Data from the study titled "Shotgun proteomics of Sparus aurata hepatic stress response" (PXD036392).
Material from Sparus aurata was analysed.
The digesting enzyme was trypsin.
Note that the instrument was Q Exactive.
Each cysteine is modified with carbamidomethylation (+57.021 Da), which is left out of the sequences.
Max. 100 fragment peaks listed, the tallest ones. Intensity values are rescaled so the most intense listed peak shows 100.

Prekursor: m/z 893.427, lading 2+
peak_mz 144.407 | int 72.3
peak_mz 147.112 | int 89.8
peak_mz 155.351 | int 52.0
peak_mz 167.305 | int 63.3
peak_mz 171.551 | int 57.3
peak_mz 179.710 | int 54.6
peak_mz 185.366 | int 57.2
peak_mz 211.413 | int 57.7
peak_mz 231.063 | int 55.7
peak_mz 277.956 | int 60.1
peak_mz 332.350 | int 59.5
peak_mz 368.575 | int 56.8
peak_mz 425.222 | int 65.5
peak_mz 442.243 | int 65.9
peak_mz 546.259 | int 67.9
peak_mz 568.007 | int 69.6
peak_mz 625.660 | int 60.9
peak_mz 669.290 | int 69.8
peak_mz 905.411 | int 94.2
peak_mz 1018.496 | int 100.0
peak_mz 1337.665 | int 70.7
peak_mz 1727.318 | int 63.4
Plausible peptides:
* VRGQAYDDLVDEFMK | highly likely
Modified residues: none
Elemental formula: C78H120N20O26S
Explained intensity: 29%
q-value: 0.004
Source protein: Malic enzyme (ME1, A0A671WGN2)
Peak assignments: {"147.112": "y1+ +K", "425.222": "y3+ +FM", "669.290": "y5+ +DE", "905.411": "b8+", "1018.496": "b9+ +L"}